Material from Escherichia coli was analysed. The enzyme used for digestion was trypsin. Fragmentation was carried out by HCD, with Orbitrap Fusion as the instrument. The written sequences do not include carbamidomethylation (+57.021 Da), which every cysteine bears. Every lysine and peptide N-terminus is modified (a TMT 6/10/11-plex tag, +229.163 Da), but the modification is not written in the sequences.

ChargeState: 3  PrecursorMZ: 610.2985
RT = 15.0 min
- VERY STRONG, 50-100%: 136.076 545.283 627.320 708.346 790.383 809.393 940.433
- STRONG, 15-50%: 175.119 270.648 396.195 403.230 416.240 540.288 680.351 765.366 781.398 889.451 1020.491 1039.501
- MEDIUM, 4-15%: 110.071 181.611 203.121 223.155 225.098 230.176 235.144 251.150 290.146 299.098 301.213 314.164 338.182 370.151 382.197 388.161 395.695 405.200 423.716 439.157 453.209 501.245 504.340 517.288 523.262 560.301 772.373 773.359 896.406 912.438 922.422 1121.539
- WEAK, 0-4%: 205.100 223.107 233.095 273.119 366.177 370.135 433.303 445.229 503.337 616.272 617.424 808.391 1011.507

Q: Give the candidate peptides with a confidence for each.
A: ADEYTMVYSHIDR
ID confidence: 0.99

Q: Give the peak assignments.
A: y(1) at 175.119 | y(2) at 290.146 | y(3) at 403.230 | y(4) at 540.288 | y(4) 2+ at 270.648 | y(5) at 627.320 | y(5) 2+ at 314.164 | y(6) at 790.383 | y(6) 2+ at 395.695 | y(7) at 889.451 | y(7) 2+ at 445.229 | y(8) at 1020.491 | y(9) at 1121.539 | b(4) at 708.346 | b(5) at 809.393 | b(6) at 940.433 | b(7) at 1039.501 | y(2)-NH3 at 273.119 | y(4)-NH3 at 523.262 | y(6)-H2O at 772.373 | y(6)-NH3 at 773.359 | b(6)-H2O at 922.422 | a(6) at 912.438 | a(7) at 1011.507 | internal-TM-CO at 205.100 | internal-HI-CO at 223.155 | internal-SH at 225.098 | internal-TM at 233.095 | internal-HI at 251.150 | internal-SHI at 338.182 | internal-HID at 366.177 | internal-YSH-H2O at 370.151 | internal-YSH at 388.161 | internal-SHID at 453.209 | internal-YSHI at 501.245 | immonium H at 110.071 | immonium Y at 136.076

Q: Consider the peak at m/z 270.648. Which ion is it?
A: It is y(4) 2+ at m/z 270.648: the last 4 residues (HIDR), charge 2+.